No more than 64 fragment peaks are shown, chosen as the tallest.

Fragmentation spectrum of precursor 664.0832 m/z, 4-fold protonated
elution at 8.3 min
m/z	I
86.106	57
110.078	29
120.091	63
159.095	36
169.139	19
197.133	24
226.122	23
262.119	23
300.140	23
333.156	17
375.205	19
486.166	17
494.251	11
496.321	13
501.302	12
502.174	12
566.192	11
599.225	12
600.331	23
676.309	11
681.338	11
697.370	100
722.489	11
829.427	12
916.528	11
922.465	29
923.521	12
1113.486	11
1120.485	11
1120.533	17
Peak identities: y5 at 697.37 | y7 +PQ at 922.47 | b3 +GGF at 262.12 | b4 +I at 375.21
Best match: GGFIALSQMGDANASIPTPQPVYYR - 60% or another sequence or form - 40%
Observed mass: 2652.304 Da

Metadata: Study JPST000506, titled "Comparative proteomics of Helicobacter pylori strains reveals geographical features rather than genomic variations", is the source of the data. Digestion enzyme: trypsin.